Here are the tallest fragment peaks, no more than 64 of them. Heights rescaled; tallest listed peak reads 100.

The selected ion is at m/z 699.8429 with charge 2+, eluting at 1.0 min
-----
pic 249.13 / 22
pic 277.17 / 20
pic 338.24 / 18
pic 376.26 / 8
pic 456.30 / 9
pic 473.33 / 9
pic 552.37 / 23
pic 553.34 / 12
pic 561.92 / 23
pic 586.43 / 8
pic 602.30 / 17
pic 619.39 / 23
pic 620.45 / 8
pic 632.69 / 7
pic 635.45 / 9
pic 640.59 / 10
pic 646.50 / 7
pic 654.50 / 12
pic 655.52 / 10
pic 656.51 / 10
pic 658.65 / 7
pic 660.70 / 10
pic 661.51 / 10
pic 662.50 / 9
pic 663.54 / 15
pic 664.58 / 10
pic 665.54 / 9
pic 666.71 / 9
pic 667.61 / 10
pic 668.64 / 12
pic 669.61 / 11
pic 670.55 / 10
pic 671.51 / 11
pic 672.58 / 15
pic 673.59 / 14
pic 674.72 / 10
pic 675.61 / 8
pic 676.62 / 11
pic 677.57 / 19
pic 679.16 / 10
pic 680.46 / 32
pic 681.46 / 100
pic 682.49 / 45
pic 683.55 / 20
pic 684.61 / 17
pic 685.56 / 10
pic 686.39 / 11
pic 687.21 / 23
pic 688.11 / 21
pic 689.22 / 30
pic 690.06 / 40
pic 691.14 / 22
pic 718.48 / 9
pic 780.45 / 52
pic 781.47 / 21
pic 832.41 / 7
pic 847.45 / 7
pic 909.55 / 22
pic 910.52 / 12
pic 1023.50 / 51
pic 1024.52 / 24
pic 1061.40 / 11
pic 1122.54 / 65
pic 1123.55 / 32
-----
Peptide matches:
1) YIVNEVQ[Deamidated]DVYR, very high
PTMs: deamidation on Q7
Bonds covered: 7 of 10
Measured neutral mass: 1397.671 Da
Ions assigned: a2 at 249.13; b2 at 277.17; y2 at 338.24; b3 at 376.26; b4-17 at 473.33; y4 at 552.37; y9^2 at 561.92; b5-17 at 602.30; b5 at 619.39; b5+i at 620.45; y5 at 681.46; y5+i at 682.49; b6 at 718.48; y6 at 780.45; y6+i at 781.47; b7 at 847.45; y7 at 909.55; y7+i at 910.52; y8 at 1023.50; y8+i at 1024.52; y9 at 1122.54; y9+i at 1123.55

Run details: The digesting enzyme was trypsin. The data come from LTQ Orbitrap Velos. Low-resolution MS/MS; allow 0.5 m/z on fragment masses.